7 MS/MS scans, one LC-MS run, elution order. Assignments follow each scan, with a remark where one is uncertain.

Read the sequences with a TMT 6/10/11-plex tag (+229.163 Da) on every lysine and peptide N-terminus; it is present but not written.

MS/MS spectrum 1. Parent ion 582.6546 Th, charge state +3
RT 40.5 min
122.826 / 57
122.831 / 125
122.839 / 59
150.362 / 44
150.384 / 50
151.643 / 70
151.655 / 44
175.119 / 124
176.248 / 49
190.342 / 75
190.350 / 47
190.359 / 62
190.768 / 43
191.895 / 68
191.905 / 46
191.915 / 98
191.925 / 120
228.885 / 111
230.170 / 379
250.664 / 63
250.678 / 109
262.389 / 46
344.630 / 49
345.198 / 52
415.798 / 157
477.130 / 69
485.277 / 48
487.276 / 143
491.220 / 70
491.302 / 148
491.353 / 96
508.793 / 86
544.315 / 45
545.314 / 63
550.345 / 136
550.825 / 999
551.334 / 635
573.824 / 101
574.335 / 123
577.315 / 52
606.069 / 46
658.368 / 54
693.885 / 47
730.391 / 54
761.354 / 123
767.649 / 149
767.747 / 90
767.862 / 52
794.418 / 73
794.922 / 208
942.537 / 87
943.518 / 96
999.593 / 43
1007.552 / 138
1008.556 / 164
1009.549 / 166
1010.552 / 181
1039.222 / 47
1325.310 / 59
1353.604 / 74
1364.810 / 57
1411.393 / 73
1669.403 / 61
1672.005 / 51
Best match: QADKDAIDAANR - tentative, 45%
Precursor neutral mass: 1744.942 Da
Peak identities: 175.119 -> y(1) +R, 730.391 -> y(7), 508.793 -> b(5) 2+, 544.315 -> b(6) 2+ +A, 658.368 -> b(8) 2+ +ID, 693.885 -> b(9) 2+ +A, 230.170 -> intact tag

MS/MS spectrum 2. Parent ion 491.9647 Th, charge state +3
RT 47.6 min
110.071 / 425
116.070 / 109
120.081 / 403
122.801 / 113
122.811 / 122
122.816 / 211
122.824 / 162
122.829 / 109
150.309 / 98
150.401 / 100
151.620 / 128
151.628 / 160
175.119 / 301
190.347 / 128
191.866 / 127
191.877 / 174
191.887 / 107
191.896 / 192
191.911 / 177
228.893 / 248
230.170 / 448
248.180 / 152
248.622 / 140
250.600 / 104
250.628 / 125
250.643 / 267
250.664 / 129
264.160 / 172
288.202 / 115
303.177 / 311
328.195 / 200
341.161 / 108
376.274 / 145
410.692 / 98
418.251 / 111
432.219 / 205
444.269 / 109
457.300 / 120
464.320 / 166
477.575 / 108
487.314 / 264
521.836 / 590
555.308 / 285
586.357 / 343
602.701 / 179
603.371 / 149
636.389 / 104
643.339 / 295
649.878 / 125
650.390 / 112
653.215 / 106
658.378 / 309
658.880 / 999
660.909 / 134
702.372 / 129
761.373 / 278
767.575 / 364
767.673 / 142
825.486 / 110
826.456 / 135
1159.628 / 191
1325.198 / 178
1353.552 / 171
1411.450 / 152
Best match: NILKDEQR - tentative, 60%
Precursor neutral mass: 1472.872 Da
Peak identities: 175.119 -> y(1) +R, 303.177 -> y(2) +Q, 432.219 -> y(3) +E, 457.300 -> b(2) +NI, 464.320 -> b(4) 2+ +LK, 521.836 -> b(5) 2+ +D, 586.357 -> b(6) 2+ +E, 650.390 -> b(7) 2+ +Q, 230.170 -> intact tag

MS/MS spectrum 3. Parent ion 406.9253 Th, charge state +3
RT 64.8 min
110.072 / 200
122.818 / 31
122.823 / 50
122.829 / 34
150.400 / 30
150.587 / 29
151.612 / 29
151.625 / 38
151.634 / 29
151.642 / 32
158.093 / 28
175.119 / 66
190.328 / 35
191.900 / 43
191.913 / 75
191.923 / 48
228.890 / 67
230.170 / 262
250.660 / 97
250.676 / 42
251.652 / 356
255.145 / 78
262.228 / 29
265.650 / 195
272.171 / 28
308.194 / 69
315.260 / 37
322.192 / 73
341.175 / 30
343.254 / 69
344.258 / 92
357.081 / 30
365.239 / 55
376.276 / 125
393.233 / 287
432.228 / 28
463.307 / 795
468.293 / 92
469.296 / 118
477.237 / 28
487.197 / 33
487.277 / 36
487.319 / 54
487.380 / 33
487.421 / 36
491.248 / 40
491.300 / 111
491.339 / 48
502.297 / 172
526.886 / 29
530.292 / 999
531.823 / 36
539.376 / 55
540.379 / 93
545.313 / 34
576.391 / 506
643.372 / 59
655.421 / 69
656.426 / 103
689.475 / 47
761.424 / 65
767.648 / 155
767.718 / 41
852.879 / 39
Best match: not identified
Precursor neutral mass: 1217.754 Da

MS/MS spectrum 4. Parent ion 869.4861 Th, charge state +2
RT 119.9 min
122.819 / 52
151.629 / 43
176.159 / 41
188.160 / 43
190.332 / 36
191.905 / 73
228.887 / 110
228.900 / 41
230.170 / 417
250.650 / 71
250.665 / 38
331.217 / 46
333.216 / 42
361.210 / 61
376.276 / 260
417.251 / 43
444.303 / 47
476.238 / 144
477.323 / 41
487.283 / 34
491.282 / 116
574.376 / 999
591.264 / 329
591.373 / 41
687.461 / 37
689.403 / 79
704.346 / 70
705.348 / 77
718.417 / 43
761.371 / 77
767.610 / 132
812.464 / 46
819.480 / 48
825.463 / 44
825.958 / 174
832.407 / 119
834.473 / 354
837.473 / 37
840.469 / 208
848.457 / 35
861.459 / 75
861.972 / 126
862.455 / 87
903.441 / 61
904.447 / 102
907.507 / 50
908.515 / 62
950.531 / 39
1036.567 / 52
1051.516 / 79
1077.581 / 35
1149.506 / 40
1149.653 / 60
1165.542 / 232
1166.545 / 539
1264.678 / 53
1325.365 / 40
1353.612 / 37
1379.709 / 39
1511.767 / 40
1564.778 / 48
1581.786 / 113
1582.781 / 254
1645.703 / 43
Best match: unassigned
Precursor neutral mass: 1736.958 Da
Some peaks fit a peptide that may have been co-isolated: MDDLQAFDPTK, charge 2, m/z 869.96; its peaks: 376.276 -> y(1), 476.238 -> b(2), 477.323 -> y(2), 574.376 -> y(3), 591.264 -> b(3), 689.403 -> y(4), 704.346 -> b(4), 832.407 -> b(5), 903.441 -> b(6), 907.507 -> y(6), 1165.542 -> b(8)

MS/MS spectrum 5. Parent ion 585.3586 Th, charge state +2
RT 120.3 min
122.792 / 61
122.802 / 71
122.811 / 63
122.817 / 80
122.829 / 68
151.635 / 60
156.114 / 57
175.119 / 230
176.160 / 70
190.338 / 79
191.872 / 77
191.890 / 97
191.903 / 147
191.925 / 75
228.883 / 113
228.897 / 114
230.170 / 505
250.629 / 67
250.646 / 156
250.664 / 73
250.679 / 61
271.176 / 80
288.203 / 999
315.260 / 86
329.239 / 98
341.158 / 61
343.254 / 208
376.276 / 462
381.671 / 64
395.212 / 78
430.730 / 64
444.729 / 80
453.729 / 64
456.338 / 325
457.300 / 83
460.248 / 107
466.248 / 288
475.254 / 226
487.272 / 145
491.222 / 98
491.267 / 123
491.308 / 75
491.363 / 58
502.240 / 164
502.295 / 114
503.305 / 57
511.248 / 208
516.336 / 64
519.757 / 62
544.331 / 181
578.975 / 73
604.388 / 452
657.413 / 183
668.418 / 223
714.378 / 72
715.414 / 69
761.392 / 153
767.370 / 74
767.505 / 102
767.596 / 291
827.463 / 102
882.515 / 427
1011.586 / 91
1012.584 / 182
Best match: LLPDVDLR - tentative, 60%
Precursor neutral mass: 1168.703 Da
Peak identities: 175.119 -> y(1) +R, 288.203 -> y(2) +L, 502.295 -> y(4) +VD, 714.378 -> y(6) +PD, 827.463 -> y(7) +L, 343.254 -> b(1) +L, 456.338 -> b(2) +L, 668.418 -> b(4) +PD, 882.515 -> b(6) +VD, 271.176 -> y(2)-NH3, 315.260 -> a(1), 230.170 -> intact tag

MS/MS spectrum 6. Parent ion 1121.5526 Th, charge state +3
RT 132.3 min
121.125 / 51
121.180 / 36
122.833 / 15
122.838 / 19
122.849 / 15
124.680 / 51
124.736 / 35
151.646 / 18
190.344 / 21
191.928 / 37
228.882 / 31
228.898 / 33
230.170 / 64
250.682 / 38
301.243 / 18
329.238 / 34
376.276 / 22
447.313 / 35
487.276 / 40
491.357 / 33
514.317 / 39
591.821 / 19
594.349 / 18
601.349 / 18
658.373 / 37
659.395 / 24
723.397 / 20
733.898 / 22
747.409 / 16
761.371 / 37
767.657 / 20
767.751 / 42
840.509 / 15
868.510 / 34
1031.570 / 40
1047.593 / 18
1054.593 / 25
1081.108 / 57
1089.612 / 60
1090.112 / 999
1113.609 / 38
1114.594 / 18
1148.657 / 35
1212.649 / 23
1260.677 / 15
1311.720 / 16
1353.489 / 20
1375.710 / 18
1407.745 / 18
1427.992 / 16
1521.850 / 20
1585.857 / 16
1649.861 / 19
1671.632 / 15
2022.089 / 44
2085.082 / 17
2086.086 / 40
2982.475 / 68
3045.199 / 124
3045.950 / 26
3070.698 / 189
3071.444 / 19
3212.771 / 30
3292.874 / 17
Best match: TISTDHLQGVNAWVGDGAYQIASDAEMQR - tentative, 60%
Precursor neutral mass: 3361.636 Da
Peak identities: 747.409 -> b(5), 591.821 -> b(9) 2+, 733.898 -> b(12) 2+ +VNA, 230.170 -> intact tag
Further peaks fit a co-eluting peptide: VGGASGPLYGTAFLEM[Oxidation]AK, charge 2, m/z 1122.12; its peaks: 376.276 -> y(1), 447.313 -> y(2), 514.317 -> b(4), 594.349 -> y(3), 601.349 -> b(5), 658.373 -> b(6), 868.510 -> b(8), 1031.570 -> b(9), 1212.649 -> y(9), 1260.677 -> b(12), 1375.710 -> y(10), 1407.745 -> b(13), 1585.857 -> y(12)

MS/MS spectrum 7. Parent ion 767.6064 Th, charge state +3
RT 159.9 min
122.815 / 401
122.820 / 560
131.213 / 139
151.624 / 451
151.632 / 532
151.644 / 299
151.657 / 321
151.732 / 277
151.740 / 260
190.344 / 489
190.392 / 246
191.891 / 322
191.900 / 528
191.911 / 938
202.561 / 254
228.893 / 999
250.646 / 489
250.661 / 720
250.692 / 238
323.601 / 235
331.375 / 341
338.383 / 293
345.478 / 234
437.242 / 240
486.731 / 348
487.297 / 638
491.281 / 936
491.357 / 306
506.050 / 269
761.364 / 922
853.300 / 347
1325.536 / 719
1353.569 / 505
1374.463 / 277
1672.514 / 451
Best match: unidentified
Precursor neutral mass: 2299.797 Da

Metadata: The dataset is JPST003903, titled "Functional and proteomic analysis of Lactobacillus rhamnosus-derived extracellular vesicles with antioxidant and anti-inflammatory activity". Organism of origin: Lacticaseibacillus rhamnosus. Recorded for this sample: strain: BS-Pro-8 (KCTC 15876BP); material: bacterial vesicles (extracellular vesicles and cell-derived vesicles, pooled); method: TMT 6-plex, nano-LC C18, Orbitrap Exploris 480; tmt channels: extracellular vesicles and cell-derived vesicles. The digesting enzyme was trypsin. Fragmentation: HCD.